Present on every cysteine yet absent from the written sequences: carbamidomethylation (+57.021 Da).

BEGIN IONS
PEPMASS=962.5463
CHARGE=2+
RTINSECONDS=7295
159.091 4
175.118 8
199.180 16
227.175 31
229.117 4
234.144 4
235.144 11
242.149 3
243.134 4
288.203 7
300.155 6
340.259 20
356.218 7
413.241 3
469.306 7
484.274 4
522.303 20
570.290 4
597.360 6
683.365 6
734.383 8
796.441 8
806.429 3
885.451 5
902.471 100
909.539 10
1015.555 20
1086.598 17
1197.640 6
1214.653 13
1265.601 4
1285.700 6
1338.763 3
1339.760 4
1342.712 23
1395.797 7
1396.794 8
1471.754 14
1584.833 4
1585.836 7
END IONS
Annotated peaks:
- y1 +R, 175.118
- y4 +FVT, 522.303
- y6 +PD, 734.383
- y8 +PA, 902.471
- y9 +I, 1015.555
- y10 +A, 1086.598
- y11 +Q, 1214.653
- y12 +A, 1285.700
- y13 +G, 1342.712
- y14 +E, 1471.754
- y15 +L, 1584.833
- b2 +LI, 227.175
- b3 +L, 340.259
- b9, 909.539
- y8-NH3, 885.451
- a2, 199.180
- int. LE, 243.134
- int. LEG, 300.155
- int. LLE, 356.218
- int. LLEG, 413.241
- y15+i, 1585.836
Likeliest peptide: LILLEGAQAIPAPDFVTR
Conf.: near certain
Other candidates: none
Modified residues: none; Formula: C89H146N22O25; Precursor mass error: -2.5 ppm; Share of listed intensity explained: 77%; Backbone bonds with an ion: 12 of 17; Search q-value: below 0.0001; Source protein: CobG (SPO2864, Q5LPI4); Protein positions: 265-282

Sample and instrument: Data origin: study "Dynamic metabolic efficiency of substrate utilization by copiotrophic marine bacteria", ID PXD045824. Species listed for the study: Alteromonas macleodii and Ruegeria pomeroyi DSS-3. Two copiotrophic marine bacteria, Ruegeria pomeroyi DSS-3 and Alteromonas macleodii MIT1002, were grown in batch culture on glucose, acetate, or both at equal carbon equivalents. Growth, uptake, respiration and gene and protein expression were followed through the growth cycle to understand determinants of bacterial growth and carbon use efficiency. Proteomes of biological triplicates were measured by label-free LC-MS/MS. Protein digestion was performed with trypsin. Tandem mass spectra were obtained on Orbitrap Fusion.